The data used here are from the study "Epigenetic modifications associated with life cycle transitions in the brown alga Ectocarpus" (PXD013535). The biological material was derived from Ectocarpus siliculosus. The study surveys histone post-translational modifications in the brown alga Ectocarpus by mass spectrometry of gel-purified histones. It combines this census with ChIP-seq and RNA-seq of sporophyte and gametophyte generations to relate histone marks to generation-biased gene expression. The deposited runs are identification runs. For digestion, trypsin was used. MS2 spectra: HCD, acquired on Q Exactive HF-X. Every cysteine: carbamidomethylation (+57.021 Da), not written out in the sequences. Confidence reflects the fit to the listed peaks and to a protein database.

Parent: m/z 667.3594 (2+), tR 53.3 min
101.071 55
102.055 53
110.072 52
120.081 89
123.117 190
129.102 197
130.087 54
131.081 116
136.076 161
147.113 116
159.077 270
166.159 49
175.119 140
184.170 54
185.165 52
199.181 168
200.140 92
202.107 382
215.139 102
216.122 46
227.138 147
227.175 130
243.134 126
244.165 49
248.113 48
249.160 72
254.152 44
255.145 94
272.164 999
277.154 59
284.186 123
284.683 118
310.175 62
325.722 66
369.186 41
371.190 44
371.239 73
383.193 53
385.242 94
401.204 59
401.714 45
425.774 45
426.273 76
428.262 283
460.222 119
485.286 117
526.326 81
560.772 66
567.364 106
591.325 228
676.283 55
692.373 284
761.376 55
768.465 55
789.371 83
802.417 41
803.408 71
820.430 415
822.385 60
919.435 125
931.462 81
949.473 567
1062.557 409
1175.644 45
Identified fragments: [(101.071, "imm(Q)"), (102.055, "imm(E)"), (131.081, "a2"), (136.076, "imm(Y)"), (159.077, "b2"), (175.119, "y1"), (199.181, "internal-IL-CO"), (215.139, "internal-LE-CO"), (227.175, "internal-IL"), (243.134, "internal-LE"), (244.165, "a3"), (254.152, "b3-H2O"), (255.145, "y2-NH3"), (272.164, "b3"), (371.190, "internal-LEQ"), (371.239, "y3"), (385.242, "b4"), (401.714, "y7-H2O^2+"), (428.262, "y4"), (591.325, "y5"), (692.373, "y6"), (802.417, "y7-H2O"), (803.408, "y7-NH3"), (820.430, "y7"), (931.462, "y8-H2O"), (949.473, "y8"), (1062.557, "b10"), (1175.644, "y10")]
Suggested sequence: SAILEQTYGVPR
Assignment confidence: 99%
Could also be: none in contention
Theoretical neutral mass: 1332.7038 Da | Mass error: +0.4 ppm | Matched intensity: 61% | Species: Ectocarpus siliculosus | Order taken from the database: S1-A2